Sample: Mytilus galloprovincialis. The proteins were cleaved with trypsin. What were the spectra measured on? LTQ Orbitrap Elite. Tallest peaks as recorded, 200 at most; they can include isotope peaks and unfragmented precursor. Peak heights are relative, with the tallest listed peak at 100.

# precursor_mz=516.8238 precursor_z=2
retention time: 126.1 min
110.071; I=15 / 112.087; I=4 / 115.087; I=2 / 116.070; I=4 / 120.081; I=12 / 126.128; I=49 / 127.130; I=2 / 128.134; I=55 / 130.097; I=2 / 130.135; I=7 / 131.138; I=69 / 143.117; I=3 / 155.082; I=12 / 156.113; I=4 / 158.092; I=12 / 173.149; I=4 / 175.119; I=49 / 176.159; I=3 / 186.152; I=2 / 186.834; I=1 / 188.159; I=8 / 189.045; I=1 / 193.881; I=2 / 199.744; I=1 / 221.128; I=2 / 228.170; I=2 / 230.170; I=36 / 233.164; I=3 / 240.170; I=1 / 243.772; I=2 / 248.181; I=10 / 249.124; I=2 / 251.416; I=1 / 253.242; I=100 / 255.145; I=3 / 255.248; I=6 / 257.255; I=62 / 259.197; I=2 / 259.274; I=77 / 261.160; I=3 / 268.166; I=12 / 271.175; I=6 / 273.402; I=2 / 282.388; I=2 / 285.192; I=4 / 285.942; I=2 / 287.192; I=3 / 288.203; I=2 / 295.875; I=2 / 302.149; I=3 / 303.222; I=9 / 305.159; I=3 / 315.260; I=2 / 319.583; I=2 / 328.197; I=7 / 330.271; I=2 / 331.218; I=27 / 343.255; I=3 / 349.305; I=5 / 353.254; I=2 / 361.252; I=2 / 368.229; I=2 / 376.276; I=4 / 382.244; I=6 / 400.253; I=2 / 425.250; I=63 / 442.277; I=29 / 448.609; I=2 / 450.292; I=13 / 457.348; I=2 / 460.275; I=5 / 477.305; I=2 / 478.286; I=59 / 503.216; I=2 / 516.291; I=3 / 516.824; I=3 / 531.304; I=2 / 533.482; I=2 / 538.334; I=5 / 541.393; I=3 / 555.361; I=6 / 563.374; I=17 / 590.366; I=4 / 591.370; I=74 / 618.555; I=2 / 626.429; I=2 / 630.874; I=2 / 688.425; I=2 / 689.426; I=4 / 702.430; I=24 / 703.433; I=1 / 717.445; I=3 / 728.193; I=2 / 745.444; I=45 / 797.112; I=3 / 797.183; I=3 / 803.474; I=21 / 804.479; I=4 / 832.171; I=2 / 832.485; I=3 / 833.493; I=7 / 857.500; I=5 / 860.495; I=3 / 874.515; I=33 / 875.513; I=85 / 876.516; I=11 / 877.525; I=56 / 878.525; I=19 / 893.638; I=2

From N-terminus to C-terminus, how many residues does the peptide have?
It contains 7 residues.

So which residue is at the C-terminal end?
Arginine, symbol R.

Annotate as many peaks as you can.
175.12 -> y1 +R, 288.20 -> y2 +L, 442.28 -> y4 +PG, 555.36 -> y5 +L, 702.43 -> y6 +F, 331.22 -> b1 +(+229.16)-T, 478.29 -> b2 +F, 591.37 -> b3 +L, 688.43 -> b4 +P, 745.44 -> b5 +G, 158.09 -> y1-NH3, 271.18 -> y2-NH3, 328.20 -> y3-NH3, 425.25 -> y4-NH3, 538.33 -> y5-NH3, 460.28 -> b2-H2O, 303.22 -> a1, 450.29 -> a2, 563.37 -> a3, 717.45 -> a5, 516.82 -> p++, 268.17 -> LPG internal, 112.09 -> imm. R-NH3, 120.08 -> imm. F, 230.17 -> cleaved tag, 126.13 -> reporter ion, 127.13 -> reporter ion, 128.13 -> reporter ion, 130.14 -> reporter ion, 131.14 -> reporter ion, 703.43 -> y6 iso1

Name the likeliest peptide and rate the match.
(+229.16)-TFLPGLR - 0.99

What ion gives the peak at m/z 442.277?
mz=442.277; ion=y4; description=the last 4 residues (PGLR), charge 1+